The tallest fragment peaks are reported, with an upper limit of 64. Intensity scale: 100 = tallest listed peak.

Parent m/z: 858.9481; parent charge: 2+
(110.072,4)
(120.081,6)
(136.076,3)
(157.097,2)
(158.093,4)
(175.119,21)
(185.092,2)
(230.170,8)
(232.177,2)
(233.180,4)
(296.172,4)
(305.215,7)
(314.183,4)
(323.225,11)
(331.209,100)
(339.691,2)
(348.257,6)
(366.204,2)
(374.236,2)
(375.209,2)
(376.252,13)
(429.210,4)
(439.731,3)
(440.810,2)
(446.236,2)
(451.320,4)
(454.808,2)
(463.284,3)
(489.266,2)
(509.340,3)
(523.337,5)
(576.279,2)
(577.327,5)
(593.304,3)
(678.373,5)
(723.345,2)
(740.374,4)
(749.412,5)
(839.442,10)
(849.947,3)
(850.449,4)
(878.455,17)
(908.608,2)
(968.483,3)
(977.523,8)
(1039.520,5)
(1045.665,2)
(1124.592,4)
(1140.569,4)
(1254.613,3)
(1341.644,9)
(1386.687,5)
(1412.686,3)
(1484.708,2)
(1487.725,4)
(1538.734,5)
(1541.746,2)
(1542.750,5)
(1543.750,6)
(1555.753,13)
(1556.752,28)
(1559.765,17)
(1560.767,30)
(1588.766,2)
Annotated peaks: y1 175.119 | y3 331.209 | y4 446.236 | y5 593.304 | y6 740.374 | y7 839.442 | y8 968.483 | y9 1039.520 | y10 1140.569 | y11 1254.613 | y12 1341.644 | b1 376.252 | b2 463.284 | b3 577.327 | b4 678.373 | b5 749.412 | b6 878.455 | b7 977.523 | b8 1124.592 | b10 1386.687 | y1-NH3 158.093 | y3-NH3 314.183 | y4-NH3 429.210 | y5-NH3 576.279 | y6-NH3 723.345 | a1 348.257 | parent-H2O²⁺ 849.947 | internal-GV 157.097 | imm F 120.081 | whole tag 305.215 | parent-H2O²⁺ M+1 850.449
Best hit: [TMTpro]-ASNTAEVFFDGVR, firm
Modified residues: a TMTpro tag on the N-terminus
Chemical formula: C70[13C]7H118N18[15N]2O24
Mass error: +0.8 ppm
Backbone bonds with an ion: 11 of 12
Stretches of unproven order: G11-V12

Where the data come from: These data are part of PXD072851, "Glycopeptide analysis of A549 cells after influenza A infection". The sample: organism: Homo sapiens; influenza A virus; strain: A549; material: cells; fraction: F13. The digesting enzyme was trypsin. Method used for fragmentation: HCD.